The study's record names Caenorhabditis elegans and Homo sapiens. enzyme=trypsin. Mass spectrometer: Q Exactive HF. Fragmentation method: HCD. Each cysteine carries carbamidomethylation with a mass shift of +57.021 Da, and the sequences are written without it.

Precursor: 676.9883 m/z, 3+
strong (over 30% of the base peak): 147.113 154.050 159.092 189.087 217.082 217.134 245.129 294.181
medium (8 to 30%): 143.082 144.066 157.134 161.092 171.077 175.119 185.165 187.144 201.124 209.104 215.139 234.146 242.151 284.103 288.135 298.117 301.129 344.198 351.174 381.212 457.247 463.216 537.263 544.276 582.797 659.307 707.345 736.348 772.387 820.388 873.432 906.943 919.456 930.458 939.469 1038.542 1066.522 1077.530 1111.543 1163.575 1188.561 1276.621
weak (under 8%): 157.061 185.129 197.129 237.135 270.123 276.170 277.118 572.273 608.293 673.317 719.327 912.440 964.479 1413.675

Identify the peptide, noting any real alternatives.
  SEWNVHAQFGTLSDYFK (confidence 99%)

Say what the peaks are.
189.09 a2, 159.09 imm W, 217.08 b2, 294.18 y2, 147.11 y1, 659.31 y5, 930.46 y8, 301.13 int(WN), 707.35 y12^2, 457.25 y3, 1276.62 y11, 209.10 int(HA), 1077.53 y9, 772.39 y6, 906.94 y15^2, 215.14 int(TL), 187.14 int(TL-CO), 201.12 int(LS), 1188.56 y10-NH3, 873.43 y7, 1413.68 y12, 237.14 int(VH), 197.13 int(TL-H2O), 276.17 y2-H2O, 572.27 y4, 912.44 y8-H2O

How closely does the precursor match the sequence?
theoretical_mz=676.9865; error=+2.6 ppm.